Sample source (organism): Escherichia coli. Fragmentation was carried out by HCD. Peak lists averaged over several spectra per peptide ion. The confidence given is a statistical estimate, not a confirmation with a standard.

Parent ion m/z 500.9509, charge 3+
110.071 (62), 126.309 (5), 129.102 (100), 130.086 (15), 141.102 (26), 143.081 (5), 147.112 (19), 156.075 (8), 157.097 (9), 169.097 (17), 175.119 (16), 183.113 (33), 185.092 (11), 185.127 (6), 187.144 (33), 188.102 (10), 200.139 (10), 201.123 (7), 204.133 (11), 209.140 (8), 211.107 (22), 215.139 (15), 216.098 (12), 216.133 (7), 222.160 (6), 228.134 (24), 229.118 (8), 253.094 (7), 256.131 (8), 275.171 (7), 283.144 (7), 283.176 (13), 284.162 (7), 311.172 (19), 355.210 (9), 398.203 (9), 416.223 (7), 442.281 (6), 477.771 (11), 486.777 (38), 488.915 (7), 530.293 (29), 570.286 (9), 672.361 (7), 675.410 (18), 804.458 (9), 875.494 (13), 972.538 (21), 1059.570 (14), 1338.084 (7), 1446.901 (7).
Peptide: LNTLSPAEGSKKAGK - near certain, 99%
Modified residues: none
Calculated monoisotopic mass: 1499.8308 Da
Explained intensity: 50%
Residues whose order the peaks leave open: L1-N2, T3-L4, G9-K12
Ion assignments: 129.102 y1-H2O, 486.777 y10 2+, 530.293 y11 2+, 228.134 b2, 211.107 b2-NH3, 972.538 y10, 311.172 b3-H2O, 147.112 y1, 675.410 y7, 130.086 y1-NH3, 1059.570 y11, 875.494 y9, 204.133 y2, 477.771 y10-H2O 2+, 200.139 a2, 570.286 int(PAEGSK), 804.458 y8, 256.131 int(SPA), 275.171 y3